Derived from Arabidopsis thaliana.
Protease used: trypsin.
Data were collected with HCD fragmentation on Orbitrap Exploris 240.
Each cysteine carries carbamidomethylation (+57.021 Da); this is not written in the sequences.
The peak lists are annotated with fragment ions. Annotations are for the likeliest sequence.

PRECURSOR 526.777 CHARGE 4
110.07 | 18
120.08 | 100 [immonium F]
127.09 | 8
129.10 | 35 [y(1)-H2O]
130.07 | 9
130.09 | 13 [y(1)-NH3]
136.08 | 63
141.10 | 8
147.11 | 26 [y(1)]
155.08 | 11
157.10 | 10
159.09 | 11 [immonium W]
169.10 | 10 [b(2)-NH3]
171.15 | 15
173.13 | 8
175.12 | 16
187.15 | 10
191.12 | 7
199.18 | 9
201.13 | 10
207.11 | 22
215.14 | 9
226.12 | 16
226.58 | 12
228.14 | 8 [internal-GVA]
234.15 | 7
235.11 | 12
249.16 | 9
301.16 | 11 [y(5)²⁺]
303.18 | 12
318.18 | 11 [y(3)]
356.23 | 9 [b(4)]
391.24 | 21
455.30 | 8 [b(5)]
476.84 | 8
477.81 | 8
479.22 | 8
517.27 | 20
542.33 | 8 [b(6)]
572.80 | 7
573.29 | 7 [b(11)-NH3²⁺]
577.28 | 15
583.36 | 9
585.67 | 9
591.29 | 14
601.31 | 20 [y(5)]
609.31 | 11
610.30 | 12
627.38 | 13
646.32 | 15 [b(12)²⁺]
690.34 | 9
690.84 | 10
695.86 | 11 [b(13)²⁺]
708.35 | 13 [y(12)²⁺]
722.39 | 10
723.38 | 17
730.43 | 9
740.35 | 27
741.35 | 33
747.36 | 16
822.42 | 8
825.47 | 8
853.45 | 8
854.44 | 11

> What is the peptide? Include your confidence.
KGVAVSFSDDREVLPWNGK (99%)

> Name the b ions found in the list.
b4, b5, b6, b12 and b13.

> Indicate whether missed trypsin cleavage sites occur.
2 in total, after K1 and R11.